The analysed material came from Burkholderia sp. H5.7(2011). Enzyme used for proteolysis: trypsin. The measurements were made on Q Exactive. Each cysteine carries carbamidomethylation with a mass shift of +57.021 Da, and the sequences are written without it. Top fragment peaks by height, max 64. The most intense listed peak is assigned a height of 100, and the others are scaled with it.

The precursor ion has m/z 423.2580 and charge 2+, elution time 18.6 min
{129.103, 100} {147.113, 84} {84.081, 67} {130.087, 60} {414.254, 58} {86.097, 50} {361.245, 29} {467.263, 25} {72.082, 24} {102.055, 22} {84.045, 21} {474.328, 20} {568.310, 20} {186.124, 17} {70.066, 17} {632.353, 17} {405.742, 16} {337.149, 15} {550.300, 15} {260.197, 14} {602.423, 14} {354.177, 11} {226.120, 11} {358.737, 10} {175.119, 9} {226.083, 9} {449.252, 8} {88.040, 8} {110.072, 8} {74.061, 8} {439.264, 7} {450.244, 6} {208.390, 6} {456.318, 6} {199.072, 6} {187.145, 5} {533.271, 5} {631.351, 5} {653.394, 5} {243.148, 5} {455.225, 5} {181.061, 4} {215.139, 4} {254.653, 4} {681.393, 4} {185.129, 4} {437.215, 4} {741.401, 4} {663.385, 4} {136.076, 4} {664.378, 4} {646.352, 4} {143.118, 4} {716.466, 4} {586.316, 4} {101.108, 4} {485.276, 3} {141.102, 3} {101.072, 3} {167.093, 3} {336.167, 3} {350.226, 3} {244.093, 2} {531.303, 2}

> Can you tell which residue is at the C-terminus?
Lysine, symbol K.

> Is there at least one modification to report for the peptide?
Negative.

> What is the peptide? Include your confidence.
1. ENKITIK [0.99]

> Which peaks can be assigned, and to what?
147.113 (y1); 260.197 (y2); 361.245 (y3); 474.328 (y4); 602.423 (y5); 716.466 (y6); 358.737 (y6²⁺); 244.093 (b2); 485.276 (b4); 586.316 (b5); 129.103 (y1-H2O); 130.087 (y1-NH3); 456.318 (y4-H2O); 350.226 (y6-NH3²⁺); 226.083 (b2-H2O); 354.177 (b3-H2O); 467.263 (b4-H2O); 568.310 (b5-H2O); 681.393 (b6-H2O); 102.055 (a1); 414.254 (precursor-H2O²⁺); 187.145 (int. IT-CO); 215.139 (int. IT); 74.061 (T immonium); 84.045 (E-H2O immonium); 84.081 (K-NH3 immonium); 86.097 (L/I immonium); 101.108 (K immonium)

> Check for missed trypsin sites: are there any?
No cut occurred after K3, so the count is 1.

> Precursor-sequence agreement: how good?
The error is -0.4 ppm, given a calculated m/z of 423.2582.

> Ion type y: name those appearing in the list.
y1, y2, y3, y4, y5 and y6.

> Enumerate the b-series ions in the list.
b2, b4 and b5.